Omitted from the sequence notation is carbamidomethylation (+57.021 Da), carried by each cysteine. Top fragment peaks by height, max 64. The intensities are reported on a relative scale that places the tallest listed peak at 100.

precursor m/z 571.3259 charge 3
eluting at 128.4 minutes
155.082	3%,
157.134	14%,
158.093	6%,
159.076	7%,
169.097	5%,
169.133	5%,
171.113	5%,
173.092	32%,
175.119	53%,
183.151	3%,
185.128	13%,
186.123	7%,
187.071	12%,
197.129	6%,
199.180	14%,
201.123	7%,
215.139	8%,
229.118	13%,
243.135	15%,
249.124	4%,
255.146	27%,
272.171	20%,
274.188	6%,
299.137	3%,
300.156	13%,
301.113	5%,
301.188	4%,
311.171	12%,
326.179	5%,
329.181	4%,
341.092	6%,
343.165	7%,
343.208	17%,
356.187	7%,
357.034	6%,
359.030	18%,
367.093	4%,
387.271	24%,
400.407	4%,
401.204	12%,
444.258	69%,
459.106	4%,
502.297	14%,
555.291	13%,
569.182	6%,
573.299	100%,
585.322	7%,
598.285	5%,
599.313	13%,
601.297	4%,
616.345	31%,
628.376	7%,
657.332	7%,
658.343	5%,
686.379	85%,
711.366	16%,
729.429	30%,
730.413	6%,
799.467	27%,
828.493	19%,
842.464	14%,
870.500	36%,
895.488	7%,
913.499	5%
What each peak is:
155.08 → b2-H2O
157.13 → internal AL-CO
158.09 → y1-NH3
159.08 → internal AS
169.10 → internal AP
171.11 → internal GI
173.09 → b2
175.12 → y1
185.13 → internal AL
201.12 → internal LD-CO
215.14 → internal LE-CO
229.12 → internal LD
243.14 → internal LE
255.15 → y2-NH3
272.17 → y2
300.16 → internal ALD
326.18 → y3-NH3
329.18 → internal LASG
343.21 → y3
401.20 → b4
444.26 → y4
555.29 → y5-H2O
573.30 → y5
585.32 → b6
686.38 → y6
711.37 → b8-H2O
799.47 → y7
842.46 → b9
870.50 → y8
895.49 → b10-H2O
913.50 → b10
Candidate peptides:
  TALDLASGIAILETAPR, 0.99
PTMs: none | Formula: C75H130N20O25 | Precursor error: +2.5 ppm | Explained intensity: 68% | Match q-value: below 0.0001 | Protein's organism: Ruegeria pomeroyi | Residues the ladder does not order: T1-A2, L3-D4, L5-A6, S7-I9

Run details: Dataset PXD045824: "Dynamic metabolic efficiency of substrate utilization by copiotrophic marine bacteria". Organisms in this study: Alteromonas macleodii and Ruegeria pomeroyi DSS-3. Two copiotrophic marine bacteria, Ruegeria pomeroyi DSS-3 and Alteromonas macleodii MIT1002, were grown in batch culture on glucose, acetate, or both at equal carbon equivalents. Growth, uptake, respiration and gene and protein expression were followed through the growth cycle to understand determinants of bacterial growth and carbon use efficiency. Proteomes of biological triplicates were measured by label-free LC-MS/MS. Sample conditions: strain: DSS-3; material: cells; medium: acetate. Proteins were proteolysed with trypsin. Recorded on Orbitrap Fusion.